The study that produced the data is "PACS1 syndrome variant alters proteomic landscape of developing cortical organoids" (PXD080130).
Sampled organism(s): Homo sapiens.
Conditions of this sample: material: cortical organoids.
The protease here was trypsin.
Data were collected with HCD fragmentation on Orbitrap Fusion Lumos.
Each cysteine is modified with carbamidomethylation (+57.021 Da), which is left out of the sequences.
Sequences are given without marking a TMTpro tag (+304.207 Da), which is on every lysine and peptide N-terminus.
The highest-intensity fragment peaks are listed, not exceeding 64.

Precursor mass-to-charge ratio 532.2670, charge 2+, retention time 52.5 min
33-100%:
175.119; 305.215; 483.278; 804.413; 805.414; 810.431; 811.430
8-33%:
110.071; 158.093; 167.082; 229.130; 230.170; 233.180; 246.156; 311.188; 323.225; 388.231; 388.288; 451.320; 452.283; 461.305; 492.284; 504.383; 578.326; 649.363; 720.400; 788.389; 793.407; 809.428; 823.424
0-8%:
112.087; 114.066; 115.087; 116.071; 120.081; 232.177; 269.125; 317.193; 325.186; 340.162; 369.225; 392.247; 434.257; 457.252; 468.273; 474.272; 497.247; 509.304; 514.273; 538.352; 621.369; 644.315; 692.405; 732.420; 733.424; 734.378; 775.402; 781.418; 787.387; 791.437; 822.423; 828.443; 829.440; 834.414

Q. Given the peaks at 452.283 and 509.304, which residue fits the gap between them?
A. A gap of 57.021 fits glycine (G), residue mass 57.021.

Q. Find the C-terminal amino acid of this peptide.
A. That is arginine (R).

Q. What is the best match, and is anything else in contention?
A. FGS[Phospho]AAAR
Posterior probability: 99%
Alternatives: none

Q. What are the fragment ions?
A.
483.28: precursor-H3PO4^2
175.12: y1
305.22: intact tag
720.40: b5-H3PO4
649.36: b4-H3PO4
158.09: y1-NH3
246.16: y2
388.23: y4
578.33: b3-H3PO4
229.13: y2-NH3
452.28: b1
120.08: F immonium
112.09: R-NH3 immonium
514.27: y6-H3PO4
791.44: b6-H3PO4
317.19: y3
509.30: b2
457.25: y5-H3PO4

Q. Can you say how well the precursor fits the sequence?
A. The calculated m/z is 532.2665, so the error is +1.0 ppm.

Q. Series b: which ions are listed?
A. b1 and b2.